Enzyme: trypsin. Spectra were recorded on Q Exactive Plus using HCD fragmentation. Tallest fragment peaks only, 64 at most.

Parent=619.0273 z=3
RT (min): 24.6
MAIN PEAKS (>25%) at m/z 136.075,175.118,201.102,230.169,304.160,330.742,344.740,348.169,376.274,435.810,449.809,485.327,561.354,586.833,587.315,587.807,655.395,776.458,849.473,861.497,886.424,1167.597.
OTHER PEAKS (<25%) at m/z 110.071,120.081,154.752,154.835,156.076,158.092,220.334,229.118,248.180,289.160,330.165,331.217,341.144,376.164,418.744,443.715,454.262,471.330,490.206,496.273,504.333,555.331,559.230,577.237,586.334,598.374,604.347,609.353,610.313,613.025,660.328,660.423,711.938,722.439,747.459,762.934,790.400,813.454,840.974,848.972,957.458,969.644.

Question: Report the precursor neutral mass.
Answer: Result 1854.060 Da; calc: (m/z − 1.00728) × 3.

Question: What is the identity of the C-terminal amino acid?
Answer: R, arginine.

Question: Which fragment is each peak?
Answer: [(158.092, "y1-NH3"), (175.118, "y1"), (230.169, "whole tag"), (304.160, "y2"), (331.217, "b1"), (341.144, "int PEN"), (344.740, "b2 2+"), (443.715, "y7 2+"), (449.809, "b4 2+"), (485.327, "b5 2+"), (598.374, "b7 2+"), (613.025, "p-H2O 3+"), (655.395, "b8 2+"), (660.328, "y5"), (711.938, "b9 2+"), (762.934, "y11 2+"), (776.458, "b10 2+"), (840.974, "b11 2+"), (886.424, "y7"), (957.458, "y8"), (969.644, "b5"), (1167.597, "y10")]

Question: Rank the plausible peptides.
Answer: (tmt)-TK(tmt)PLAPENIEER
P(correct): 99%

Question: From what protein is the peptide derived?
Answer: Multifunctional fusion protein (msrB, A0ABX6NI73), residues 317 to 328 (other genes whose proteins hold it: 1).